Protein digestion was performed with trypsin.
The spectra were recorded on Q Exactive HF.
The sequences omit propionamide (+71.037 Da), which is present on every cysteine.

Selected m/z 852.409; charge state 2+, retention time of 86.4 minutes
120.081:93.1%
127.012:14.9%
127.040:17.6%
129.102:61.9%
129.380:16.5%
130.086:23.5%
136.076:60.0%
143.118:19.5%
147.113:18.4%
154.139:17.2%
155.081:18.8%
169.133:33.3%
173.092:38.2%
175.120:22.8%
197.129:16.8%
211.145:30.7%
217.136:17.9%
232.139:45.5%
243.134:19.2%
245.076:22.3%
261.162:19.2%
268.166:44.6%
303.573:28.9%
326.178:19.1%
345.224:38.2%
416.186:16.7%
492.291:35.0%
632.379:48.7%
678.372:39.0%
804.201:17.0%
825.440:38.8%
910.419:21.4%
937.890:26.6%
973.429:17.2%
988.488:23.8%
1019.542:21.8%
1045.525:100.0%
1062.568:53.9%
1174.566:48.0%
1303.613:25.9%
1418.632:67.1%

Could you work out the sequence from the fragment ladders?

Precursor neutral mass is 1702.803 Da (m/z 852.409, charge state 2+).

y ions read from the C-terminal end; the starting point is water plus a proton (19.018):
y1 175.120: +156.102 = R
y2 232.139: +57.019 = G
y3 345.224: +113.085 = L/I
y4 492.291: +147.067 = F
y5 678.372: +186.081 = W
y6 825.440: +147.068 = F
y8 1045.525: +220.085 = a gap (could be G + Y, in either order)
y9 1174.566: +129.041 = E
y10 1303.613: +129.047 = E
y11 1418.632: +115.019 = D
MH+ exceeds the last y ion by 285.18, corresponding to a gap, left open

Reading, N- to C-terminus: <gap 285.18>DEE<gap 220.085>FWFLGR (unresolved stretches are given as masses). Any L could be I.

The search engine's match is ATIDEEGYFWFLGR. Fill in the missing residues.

- ATI: calculated 285.169, observed 285.18
- GY: calculated 220.085, observed 220.085
Peptide mass: 1702.799 Da (calculated).

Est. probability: 99%
Ions assigned:
| m/z | ion |
|---|---|
| 120.081 | immonium F |
| 136.076 | immonium Y |
| 155.081 | b(2)-H2O |
| 173.092 | b(2) |
| 175.120 | y(1) |
| 232.139 | y(2) |
| 245.076 | int. DE |
| 261.162 | int. FL |
| 268.166 | b(3)-H2O |
| 345.224 | y(3) |
| 492.291 | y(4) |
| 678.372 | y(5) |
| 825.440 | y(6) |
| 1045.525 | y(8) |
| 1174.566 | y(9) |
| 1303.613 | y(10) |
| 1418.632 | y(11) |